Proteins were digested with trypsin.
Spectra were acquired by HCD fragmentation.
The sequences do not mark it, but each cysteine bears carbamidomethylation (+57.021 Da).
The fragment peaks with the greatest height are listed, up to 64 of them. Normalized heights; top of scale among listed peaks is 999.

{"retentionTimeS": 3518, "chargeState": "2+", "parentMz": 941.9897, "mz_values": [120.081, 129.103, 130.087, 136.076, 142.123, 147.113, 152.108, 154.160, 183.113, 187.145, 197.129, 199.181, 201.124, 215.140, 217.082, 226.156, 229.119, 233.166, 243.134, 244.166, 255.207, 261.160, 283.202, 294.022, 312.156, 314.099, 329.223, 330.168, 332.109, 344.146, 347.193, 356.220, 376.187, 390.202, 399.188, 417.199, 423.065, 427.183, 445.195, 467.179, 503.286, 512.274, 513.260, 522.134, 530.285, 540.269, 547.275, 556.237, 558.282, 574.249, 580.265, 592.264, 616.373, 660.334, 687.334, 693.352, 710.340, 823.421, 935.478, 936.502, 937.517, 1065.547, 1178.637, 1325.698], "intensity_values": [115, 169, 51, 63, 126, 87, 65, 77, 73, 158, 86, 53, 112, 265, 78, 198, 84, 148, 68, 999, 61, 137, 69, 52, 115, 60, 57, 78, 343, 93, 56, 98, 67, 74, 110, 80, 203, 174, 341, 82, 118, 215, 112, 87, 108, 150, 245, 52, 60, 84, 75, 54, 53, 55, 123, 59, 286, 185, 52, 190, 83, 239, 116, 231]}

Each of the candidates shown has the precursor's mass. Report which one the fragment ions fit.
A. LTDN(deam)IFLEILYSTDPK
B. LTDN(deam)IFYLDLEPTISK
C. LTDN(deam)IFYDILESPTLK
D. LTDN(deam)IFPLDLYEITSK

Chosen: A (LTDN(deam)IFLEILYSTDPK). The number of matched b and y ions is 13 for A, 7 for B, 7 for C and 7 for D.

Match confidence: very strong
Assignments:
y2+ 244.166
TDN(deam) internal 332.109
b4+ 445.195
y6+ 710.340
b2+ 215.140
y5+ 547.275
y9+ 1065.547
y11+ 1325.698
y2-H2O+ 226.156
y8+ 936.502
y7+ 823.421
b4-H2O+ 427.183
y1-H2O+ 129.103
a2+ 187.145
b5-H2O+ 540.269
IF-CO internal 233.166
IF internal 261.160
b6-H2O+ 687.334
IFLE internal 503.286
y10+ 1178.637
imm F 120.081
b3-H2O+ 312.156
N(deam)I-CO internal 201.124
a5+ 530.285
LEI internal 356.220
DN(deam)I internal 344.146
y1+ 147.113
b2-H2O+ 197.129
N(deam)I internal 229.119
YSTD internal 467.179
a4+ 417.199
TD internal 217.082
b3+ 330.168
FLE internal 390.202
LE internal 243.134
N(deam)IF internal 376.187
imm Y 136.076
TDN(deam)-H2O internal 314.099
b5+ 558.282
y1-NH3+ 130.087